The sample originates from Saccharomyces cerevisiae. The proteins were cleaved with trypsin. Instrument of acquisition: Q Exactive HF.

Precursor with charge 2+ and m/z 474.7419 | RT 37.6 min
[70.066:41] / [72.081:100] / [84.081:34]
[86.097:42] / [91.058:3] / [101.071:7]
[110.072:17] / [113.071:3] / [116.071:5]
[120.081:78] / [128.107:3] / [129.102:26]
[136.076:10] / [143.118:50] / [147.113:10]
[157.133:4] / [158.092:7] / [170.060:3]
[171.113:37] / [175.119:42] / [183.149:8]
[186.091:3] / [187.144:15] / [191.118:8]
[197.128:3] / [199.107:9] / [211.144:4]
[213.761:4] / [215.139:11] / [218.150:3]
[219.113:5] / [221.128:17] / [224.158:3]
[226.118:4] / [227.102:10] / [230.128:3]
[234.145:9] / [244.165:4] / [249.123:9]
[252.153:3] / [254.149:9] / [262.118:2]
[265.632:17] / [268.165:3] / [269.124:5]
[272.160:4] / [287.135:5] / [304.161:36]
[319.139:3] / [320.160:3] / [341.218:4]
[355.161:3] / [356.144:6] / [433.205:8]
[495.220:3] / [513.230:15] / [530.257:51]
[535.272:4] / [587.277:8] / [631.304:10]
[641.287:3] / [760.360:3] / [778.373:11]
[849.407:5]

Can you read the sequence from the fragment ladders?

Charge 2+ and m/z 474.7419 put the neutral mass of the precursor at 947.469 Da.

y ions read from the C-terminal end; the starting point is water plus a proton (19.018):
y1 175.119: +156.101 = R
y2 304.161: +129.042 = E
y3 433.205: +129.044 = E
y4 530.257: +97.052 = P
y5 631.304: +101.047 = T
y6 778.373: +147.069 = F
y7 849.407: +71.034 = A
Beyond the last y ion, up to the whole peptide (MH+): 99.07 = V

Matched to VAFTPEER, 947.471 Da calc.

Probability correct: 0.99
Ions assigned: 72.081 is Imm-V | 120.081 is Imm-F | 530.257 is y4 | 143.118 is a2 | 175.119 is y1 | 70.066 is Imm-P | 171.113 is b2 | 304.161 is y2 | 221.128 is internal FT-CO | 265.632 is y4^2 | 513.230 is y4-NH3 | 778.373 is y6 | 631.304 is y5 | 227.102 is internal PE | 249.123 is internal FT | 199.107 is internal TP | 191.118 is internal AF-CO | 433.205 is y3 | 158.092 is y1-NH3 | 356.144 is internal PEE | 849.407 is y7 | 219.113 is internal AF | 287.135 is y2-NH3 | 320.160 is internal AFT | 760.360 is y6-H2O